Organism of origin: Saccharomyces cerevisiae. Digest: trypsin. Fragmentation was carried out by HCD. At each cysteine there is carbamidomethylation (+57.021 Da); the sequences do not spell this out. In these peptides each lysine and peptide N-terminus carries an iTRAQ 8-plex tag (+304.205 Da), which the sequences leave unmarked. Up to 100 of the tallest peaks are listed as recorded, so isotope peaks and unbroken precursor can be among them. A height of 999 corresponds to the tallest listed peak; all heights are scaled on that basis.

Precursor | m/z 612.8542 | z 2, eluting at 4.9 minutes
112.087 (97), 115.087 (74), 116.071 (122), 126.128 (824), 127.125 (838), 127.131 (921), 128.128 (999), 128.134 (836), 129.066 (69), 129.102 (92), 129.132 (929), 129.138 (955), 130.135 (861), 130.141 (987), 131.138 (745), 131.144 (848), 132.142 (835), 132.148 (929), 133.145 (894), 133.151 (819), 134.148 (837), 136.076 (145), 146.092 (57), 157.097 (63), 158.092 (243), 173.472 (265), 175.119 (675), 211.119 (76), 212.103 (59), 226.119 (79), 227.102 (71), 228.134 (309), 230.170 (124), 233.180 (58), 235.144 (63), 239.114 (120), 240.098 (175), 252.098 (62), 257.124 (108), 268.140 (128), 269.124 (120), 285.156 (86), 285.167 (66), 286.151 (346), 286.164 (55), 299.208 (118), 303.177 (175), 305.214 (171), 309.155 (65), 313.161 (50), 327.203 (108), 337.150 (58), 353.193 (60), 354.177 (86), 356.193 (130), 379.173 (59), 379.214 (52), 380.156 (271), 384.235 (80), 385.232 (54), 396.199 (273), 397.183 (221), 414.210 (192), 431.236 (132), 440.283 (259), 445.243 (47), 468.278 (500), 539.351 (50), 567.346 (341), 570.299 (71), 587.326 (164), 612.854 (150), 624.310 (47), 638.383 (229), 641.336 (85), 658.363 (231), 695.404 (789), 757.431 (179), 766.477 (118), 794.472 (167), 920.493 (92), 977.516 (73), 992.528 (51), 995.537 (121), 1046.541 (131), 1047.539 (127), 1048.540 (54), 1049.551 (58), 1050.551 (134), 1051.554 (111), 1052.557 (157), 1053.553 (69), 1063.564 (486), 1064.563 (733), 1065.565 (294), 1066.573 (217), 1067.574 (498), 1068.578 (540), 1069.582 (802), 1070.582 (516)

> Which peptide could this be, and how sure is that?
YVAGVQQR
Assignment confidence: 0.99

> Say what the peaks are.
112.087 imm. R-NH3
136.076 imm. Y
158.092 y1-NH3
175.119 y1
228.134 VAG internal
285.156 GVQ internal
285.167 y2-H2O
286.151 y2-NH3
303.177 y2
305.214 tag ion
327.203 VAGV internal
356.193 VQQ internal
414.210 y3-NH3
431.236 y3
440.283 a1
468.278 b1
539.351 a2
567.346 b2
570.299 y5-NH3
587.326 y5
612.854 p^2
638.383 b3
641.336 y6-NH3
658.363 y6
695.404 b4
757.431 y7
766.477 a5
794.472 b5

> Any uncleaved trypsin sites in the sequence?
None were missed.

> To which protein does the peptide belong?
Proteasome subunit alpha type-4 (PRE6, P40303), residues 112 to 119.